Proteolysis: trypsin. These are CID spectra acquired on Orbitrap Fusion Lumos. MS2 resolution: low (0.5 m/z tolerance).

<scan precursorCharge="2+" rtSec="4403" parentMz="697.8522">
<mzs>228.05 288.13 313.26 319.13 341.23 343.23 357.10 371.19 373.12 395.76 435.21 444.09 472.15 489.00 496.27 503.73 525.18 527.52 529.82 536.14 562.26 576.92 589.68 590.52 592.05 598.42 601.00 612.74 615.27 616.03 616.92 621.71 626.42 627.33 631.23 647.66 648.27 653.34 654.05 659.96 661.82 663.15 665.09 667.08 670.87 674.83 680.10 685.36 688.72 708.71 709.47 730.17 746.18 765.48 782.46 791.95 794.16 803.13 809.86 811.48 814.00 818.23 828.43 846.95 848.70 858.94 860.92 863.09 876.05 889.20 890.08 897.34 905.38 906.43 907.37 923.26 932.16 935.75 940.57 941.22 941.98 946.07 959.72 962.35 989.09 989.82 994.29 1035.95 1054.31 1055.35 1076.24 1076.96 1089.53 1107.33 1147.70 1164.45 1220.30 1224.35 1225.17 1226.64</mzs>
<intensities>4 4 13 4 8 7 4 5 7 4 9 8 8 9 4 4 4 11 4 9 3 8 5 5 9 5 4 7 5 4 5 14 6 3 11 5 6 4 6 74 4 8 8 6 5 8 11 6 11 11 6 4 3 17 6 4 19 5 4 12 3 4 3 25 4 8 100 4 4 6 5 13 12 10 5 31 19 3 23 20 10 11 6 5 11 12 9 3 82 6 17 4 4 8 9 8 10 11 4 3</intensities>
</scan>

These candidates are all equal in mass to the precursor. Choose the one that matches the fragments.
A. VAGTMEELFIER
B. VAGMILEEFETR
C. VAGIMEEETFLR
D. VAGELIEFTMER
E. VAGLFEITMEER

Answer: C (VAGIMEEETFLR).

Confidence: very high
Explained peaks: 228.05 [b(3)] | 288.13 [y(2)] | 341.23 [b(4)] | 435.21 [y(3)] | 444.09 [a(5)] | 472.15 [b(5)] | 527.52 [y(8)^2+] | 536.14 [y(4)] | 601.00 [b(6)] | 665.09 [y(5)] | 688.72 [prec-H2O^2+] | 730.17 [b(7)] | 794.16 [y(6)] | 923.26 [y(7)] | 1054.31 [y(8)] | 1055.35 [y(8) iso1] | 1107.33 [b(10)] | 1220.30 [b(11)] | 1224.35 [y(10)] | 1225.17 [y(10) iso1]